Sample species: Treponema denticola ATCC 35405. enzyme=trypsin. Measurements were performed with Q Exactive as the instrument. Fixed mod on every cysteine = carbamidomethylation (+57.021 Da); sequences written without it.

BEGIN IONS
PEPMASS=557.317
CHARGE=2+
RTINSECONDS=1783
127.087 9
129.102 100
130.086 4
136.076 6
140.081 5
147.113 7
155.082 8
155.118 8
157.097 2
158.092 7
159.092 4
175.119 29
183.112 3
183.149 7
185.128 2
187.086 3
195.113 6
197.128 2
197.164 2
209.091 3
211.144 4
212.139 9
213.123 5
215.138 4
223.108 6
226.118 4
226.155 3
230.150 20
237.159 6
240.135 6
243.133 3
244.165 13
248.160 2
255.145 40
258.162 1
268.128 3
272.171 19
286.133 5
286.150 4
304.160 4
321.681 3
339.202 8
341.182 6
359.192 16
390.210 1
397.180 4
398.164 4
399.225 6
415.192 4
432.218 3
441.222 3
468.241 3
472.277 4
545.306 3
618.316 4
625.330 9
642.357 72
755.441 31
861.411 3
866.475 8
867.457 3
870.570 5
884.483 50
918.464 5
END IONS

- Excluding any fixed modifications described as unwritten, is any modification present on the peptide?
  No, none.

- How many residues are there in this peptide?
  9 residues in total.

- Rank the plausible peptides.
  TKELPIQER [99%]

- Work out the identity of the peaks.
  y1 (175.119) | y2 (304.160) | y3 (432.218) | y4 (545.306) | y5 (642.357) | y5^2+ (321.681) | y6 (755.441) | y7 (884.483) | b2 (230.150) | b3 (359.192) | b4 (472.277) | y1-NH3 (158.092) | y2-H2O (286.150) | y3-NH3 (415.192) | y5-NH3 (625.330) | y7-H2O (866.475) | y7-NH3 (867.457) | b2-H2O (212.139) | b2-NH3 (213.123) | b3-H2O (341.182) | internal LP-CO (183.149) | internal LP (211.144) | internal EL-CO (215.138) | internal EL (243.133) | internal PIQ (339.202)

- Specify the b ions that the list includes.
  b2, b3 and b4.